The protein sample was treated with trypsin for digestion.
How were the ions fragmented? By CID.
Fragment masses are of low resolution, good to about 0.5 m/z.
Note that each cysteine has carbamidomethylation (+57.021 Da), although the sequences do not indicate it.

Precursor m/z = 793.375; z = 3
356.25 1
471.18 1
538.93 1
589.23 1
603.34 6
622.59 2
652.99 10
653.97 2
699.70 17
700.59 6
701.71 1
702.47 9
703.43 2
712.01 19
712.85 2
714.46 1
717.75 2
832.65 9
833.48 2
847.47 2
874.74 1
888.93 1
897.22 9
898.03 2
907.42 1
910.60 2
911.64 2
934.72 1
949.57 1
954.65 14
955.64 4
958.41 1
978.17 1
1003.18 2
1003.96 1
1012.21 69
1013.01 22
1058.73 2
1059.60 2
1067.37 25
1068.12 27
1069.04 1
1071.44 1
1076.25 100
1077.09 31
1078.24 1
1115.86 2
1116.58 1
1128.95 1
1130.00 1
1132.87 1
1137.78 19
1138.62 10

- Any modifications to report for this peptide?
  No modification to report.

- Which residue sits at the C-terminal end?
  K = lysine.

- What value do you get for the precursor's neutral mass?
  2377.103 Da [(m/z − 1.00728) × 3].

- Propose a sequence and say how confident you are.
  NLQDDEFLVVENDREQAESK
Probability: 99%

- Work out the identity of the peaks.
  y10(2+) at 603.34, y11(2+) at 652.99, b12-H2O(2+) at 699.70, y12(2+) at 702.47, y18-H2O(3+) or y18-NH3(3+) at 712.01, y18(3+) at 717.75, y14(2+) at 832.65, y15(2+) at 897.22, y16(2+) at 954.65, y17(2+) at 1012.21, y9-NH3 at 1059.60, y18-H2O(2+) or y18-NH3(2+) at 1067.37, y18(2+) or y9 at 1076.25